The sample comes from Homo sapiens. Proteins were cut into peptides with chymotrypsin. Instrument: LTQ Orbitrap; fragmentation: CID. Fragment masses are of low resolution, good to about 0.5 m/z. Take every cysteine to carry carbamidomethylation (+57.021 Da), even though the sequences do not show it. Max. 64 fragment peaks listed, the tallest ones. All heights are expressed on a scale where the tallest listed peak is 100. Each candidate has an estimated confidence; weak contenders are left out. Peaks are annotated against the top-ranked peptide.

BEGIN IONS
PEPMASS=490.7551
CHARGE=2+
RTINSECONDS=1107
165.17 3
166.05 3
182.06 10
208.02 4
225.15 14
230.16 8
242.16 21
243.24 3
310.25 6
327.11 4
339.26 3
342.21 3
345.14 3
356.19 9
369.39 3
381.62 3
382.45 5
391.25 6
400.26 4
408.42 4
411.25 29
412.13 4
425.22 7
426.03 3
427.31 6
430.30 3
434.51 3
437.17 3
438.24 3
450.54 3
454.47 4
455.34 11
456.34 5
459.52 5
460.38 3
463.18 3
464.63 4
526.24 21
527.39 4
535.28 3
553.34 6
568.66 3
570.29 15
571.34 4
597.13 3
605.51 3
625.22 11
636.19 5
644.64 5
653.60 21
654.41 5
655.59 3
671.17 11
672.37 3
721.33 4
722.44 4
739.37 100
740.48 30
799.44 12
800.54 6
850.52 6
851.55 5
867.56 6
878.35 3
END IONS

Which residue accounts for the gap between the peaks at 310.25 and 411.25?
Observed 101.00, residue mass 101.05, matched to threonine (T).

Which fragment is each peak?
* 182.06 = y1 +Y
* 310.25 = y2 +K
* 411.25 = y3 +T
* 526.24 = y4 +D
* 625.22 = y5 +V
* 739.37 = y6 +N
* 242.16 = b2 +IQ
* 356.19 = b3 +N
* 455.34 = b4 +V
* 570.29 = b5 +D
* 799.44 = b7 +TK
* 721.33 = y6-H2O
* 225.15 = b2-NH3
* 339.26 = b3-NH3
* 437.17 = b4-H2O
* 438.24 = b4-NH3
* 553.34 = b5-NH3
* 427.31 = a4
* 412.13 = y3+i
* 527.39 = y4+i
* 571.34 = b5+i
* 740.48 = y6+i
* 800.54 = b7+i

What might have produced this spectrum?
IQNVDTKY (high, 99%)

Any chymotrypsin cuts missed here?
No, none.

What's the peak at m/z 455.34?
m/z 455.34 corresponds to b4, i.e. the first 4 residues (IQNV), charge 1+.

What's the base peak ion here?
For m/z 739.37, the assignment is y6: the last 6 residues (NVDTKY), charge 1+.

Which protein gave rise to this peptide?
Apolipoprotein B-100 (APOB, P04114), residues 2249 to 2256.